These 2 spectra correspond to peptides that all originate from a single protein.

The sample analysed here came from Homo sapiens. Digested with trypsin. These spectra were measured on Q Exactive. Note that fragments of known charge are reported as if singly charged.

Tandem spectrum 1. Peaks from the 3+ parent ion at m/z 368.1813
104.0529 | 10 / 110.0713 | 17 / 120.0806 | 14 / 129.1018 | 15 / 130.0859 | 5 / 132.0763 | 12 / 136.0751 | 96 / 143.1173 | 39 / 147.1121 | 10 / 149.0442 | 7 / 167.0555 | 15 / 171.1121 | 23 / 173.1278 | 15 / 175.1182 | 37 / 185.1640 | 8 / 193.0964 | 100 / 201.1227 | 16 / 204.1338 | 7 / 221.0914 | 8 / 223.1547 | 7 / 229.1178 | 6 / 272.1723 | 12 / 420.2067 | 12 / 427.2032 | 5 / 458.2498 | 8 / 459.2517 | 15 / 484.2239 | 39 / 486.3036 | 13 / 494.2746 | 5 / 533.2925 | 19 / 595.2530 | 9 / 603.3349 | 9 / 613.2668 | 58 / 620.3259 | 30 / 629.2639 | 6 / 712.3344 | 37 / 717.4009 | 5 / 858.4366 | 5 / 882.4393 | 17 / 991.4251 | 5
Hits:
#1 GYGLVEGHDR [0.99]
Peak annotations:
110.07 → imm H
136.08 → imm Y
143.12 → int(GL-CO)
171.11 → int(GL)
175.12 → y1
193.10 → a2
201.12 → int(VE-CO)
221.09 → b2
229.12 → int(VE)
427.20 → y3
484.22 → y4
595.25 → y5-H2O
613.27 → y5
712.33 → y6
882.44 → y8

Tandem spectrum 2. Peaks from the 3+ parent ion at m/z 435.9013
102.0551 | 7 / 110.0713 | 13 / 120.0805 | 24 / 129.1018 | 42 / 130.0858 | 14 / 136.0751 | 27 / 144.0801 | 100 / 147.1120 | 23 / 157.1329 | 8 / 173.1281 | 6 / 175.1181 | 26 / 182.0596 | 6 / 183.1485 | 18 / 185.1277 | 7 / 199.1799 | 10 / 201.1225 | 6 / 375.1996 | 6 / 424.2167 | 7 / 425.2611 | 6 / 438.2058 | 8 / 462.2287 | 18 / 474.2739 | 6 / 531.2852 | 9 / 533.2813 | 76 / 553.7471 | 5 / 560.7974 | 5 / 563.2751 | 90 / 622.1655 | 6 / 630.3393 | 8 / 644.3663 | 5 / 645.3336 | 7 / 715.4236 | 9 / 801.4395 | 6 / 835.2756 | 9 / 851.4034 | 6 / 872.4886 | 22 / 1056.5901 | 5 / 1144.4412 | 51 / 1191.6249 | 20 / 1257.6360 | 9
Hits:
#1 FRTQPITSAER [0.99]
Peak annotations:
102.06 → imm E
120.08 → imm F
144.08 → b2-NH3++
175.12 → y1
375.20 → y3
462.23 → y4
533.28 → b4
563.28 → y5
630.34 → b5

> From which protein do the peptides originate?
Supervillin (SVIL, O95425).